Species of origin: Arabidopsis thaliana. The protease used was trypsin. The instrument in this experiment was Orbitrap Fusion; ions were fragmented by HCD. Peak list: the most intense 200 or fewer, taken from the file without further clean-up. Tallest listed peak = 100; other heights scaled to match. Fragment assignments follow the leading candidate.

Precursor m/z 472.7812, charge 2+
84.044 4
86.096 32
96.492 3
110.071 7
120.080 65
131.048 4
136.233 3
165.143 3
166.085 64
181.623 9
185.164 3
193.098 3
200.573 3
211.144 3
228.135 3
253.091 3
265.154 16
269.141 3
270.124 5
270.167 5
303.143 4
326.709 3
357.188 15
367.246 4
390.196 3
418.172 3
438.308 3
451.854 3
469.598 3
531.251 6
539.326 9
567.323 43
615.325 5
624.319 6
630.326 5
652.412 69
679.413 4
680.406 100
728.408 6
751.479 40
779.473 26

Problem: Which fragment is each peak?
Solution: 166.085 = y1 +F, 265.154 = y2 +V, 357.188 = b3 +AER, 567.323 = b5 +PL, 680.406 = b6 +I, 779.473 = b7 +V, 539.326 = a5, 652.412 = a6, 751.479 = a7, 211.144 = internal PL, 367.246 = internal RPL, 84.044 = imm. E-H2O, 86.096 = imm. L/I, 120.080 = imm. F

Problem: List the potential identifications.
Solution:
1. AERPLIVF 95%